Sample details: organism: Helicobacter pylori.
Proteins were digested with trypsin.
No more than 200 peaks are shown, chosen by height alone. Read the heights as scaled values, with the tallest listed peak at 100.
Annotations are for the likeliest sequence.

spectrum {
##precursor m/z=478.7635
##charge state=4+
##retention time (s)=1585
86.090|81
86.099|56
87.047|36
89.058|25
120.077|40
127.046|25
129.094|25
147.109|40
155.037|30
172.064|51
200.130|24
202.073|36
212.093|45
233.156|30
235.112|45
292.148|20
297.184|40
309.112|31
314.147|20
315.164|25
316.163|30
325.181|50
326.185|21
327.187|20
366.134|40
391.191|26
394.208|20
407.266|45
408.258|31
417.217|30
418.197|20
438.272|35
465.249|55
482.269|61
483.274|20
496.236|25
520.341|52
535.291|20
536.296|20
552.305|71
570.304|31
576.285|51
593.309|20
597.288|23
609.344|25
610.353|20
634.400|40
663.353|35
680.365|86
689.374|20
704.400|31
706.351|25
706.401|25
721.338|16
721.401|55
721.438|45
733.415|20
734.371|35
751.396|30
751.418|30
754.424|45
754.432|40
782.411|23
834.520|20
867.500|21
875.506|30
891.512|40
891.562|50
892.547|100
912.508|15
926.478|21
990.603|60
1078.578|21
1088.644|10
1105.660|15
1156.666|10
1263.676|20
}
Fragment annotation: immonium L/I 86.099 | b5-NH3 366.134 | y3 407.266 | y4 520.341 | b7 609.344 | b7 13C 610.353 | y5 634.400 | y6-NH3 704.400 | b8-NH3 706.351 | y6 721.438 | y7 834.520 | y8 891.512 | y9 990.603 | b12 1078.578
Candidate: GNPGGLLNQAVGLSNLFIK [fairly confident, 90%]
Monoisotopic mass: 1911.0578 Da; Error: -17.2 ppm; Share of listed intensity explained: 20%; Backbone bonds with an ion: 8 of 18